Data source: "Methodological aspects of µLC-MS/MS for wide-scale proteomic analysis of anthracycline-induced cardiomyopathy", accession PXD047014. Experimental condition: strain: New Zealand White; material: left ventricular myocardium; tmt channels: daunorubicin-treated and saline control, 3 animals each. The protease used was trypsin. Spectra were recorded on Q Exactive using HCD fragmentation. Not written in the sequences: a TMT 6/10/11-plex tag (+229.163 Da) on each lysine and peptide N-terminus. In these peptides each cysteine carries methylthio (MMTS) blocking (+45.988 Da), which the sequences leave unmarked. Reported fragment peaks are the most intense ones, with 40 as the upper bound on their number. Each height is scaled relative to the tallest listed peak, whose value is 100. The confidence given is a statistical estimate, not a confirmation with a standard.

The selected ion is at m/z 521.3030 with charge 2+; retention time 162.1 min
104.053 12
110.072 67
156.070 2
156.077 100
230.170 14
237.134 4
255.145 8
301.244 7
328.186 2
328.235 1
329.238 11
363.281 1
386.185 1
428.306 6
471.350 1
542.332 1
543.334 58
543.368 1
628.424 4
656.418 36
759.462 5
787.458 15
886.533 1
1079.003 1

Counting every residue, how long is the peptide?
The peptide has 7 residues.

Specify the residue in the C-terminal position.
H, that is, histidine.

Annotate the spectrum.
104.053 → immonium M
110.072 → immonium H
156.077 → y1
230.170 → tag ion
237.134 → y2-18
255.145 → y2
301.244 → a1
328.186 → internal VDL
329.238 → b1
386.185 → y3
428.306 → b2
543.334 → b3
628.424 → a4
656.418 → b4
759.462 → a5
787.458 → b5
886.533 → b6

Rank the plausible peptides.
VVDLMVH
Estimated probability: 99%

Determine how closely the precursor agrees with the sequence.
The error is +2.2 ppm, given a calculated m/z of 521.3018.

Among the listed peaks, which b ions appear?
b1, b2, b3, b4, b5 and b6.

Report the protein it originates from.
Glyceraldehyde-3-phosphate dehydrogenase (GAPDH, P46406), residues 322 to 328; number of other genes with the same peptide: 4.

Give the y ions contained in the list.
y1, y2 and y3.